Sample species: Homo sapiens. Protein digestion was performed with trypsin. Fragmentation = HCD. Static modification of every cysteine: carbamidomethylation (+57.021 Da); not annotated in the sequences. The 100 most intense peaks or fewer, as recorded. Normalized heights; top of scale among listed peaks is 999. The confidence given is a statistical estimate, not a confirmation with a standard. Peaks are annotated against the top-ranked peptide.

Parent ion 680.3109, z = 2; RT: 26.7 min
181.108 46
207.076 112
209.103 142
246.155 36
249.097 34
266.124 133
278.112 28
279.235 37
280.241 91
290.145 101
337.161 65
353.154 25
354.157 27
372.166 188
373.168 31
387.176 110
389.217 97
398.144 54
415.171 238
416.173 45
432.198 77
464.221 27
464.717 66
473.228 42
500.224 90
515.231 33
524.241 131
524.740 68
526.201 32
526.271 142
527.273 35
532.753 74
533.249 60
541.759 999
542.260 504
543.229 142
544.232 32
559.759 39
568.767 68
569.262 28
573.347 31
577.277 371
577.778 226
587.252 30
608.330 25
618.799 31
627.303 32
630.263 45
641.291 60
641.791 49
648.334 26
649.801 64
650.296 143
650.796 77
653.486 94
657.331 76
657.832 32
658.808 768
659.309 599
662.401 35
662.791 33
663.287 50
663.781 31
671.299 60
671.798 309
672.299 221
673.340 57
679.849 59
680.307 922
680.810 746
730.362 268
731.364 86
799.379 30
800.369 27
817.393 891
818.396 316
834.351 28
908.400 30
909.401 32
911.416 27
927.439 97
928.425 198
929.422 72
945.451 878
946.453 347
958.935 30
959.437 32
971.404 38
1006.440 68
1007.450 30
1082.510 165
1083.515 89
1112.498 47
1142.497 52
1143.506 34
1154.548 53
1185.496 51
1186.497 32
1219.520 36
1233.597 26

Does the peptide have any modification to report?
Yes, it is modified: carbamylation on the N-terminus.

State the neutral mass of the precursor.
Taking the proton mass 1.00728 off the m/z and then multiplying by 2 gives 1358.607 Da.

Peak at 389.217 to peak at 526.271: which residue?
Difference 137.054, in line with histidine (H) (residue mass 137.059).

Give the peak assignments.
290.145 y2
389.217 y3
526.271 y4
673.340 y5
730.362 y6
817.393 y7
945.451 y8
473.228 y8^2
1082.510 y9
541.759 y9^2
577.277 y10^2
207.076 b1
278.112 b2
415.171 b3
543.229 b4
630.263 b5
834.351 b7
971.404 b8
1185.496 b10
799.379 y7-H2O
800.369 y7-NH3
927.439 y8-H2O
928.425 y8-NH3
464.221 y8-H2O^2
464.717 y8-NH3^2
532.753 y9-H2O^2
568.767 y10-NH3^2
526.201 b4-NH3
387.176 a3
515.231 a4
671.299 precursor-H2O^2
671.798 precursor-NH3^2
680.307 precursor^2
181.108 int(AH-CO)
209.103 int(AH)
266.124 int(HQ)
337.161 int(AHQ)
353.154 int(HQS)
416.173 b3+i
527.273 y4+i
533.249 y9-H2O^2+i
542.260 y9^2+i
544.232 b4+i
577.778 y10^2+i
672.299 precursor-NH3^2+i
680.810 precursor^2+i
731.364 y6+i
818.396 y7+i
929.422 y8-NH3+i
946.453 y8+i
1083.515 y9+i
1186.497 b10+i

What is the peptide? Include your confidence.
(+43.01)-YAHQSGFHVDR
Confidence in the match: very high, 99%

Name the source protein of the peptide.
Isoleucine--tRNA ligase, cytoplasmic (IARS1, P41252), residues 71 to 81.

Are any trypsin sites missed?
No missed cleavages.

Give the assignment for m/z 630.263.
That's b5 at m/z 630.263, in other words the first 5 residues (YAHQS), charge 1+.

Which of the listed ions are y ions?
y2, y3, y4, y5, y6, y7, y8, y9 and y10.